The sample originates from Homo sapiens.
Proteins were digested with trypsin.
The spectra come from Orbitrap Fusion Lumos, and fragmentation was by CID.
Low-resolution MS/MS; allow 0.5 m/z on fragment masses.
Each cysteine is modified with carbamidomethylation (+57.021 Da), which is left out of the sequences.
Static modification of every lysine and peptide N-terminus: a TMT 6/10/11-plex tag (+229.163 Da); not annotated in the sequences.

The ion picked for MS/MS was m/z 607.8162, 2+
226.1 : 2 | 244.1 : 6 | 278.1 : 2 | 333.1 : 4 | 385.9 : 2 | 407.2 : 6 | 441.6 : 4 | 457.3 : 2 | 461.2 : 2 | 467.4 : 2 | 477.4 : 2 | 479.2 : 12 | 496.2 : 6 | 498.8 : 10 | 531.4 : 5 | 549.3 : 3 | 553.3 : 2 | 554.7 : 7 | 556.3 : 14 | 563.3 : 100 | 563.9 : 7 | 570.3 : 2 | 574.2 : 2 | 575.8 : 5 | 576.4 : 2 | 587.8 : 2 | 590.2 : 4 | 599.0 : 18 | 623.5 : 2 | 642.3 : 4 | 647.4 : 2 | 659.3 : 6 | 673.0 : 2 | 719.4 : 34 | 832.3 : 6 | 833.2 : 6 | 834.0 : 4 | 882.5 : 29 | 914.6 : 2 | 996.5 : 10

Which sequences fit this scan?
INVYYNEA (confidence 99%)

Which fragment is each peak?
- 333.1: y3
- 496.2: y4
- 659.3: y5
- 457.3: b2
- 556.3: b3
- 719.4: b4
- 882.5: b5
- 996.5: b6
- 479.2: y4-NH3
- 642.3: y5-NH3
- 599.0: prec-H2O++

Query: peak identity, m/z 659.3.
That's y5 at m/z 659.3, in other words the last 5 residues (YYNEA), charge 1+.

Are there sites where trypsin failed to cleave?
None.

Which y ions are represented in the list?
y3, y4 and y5.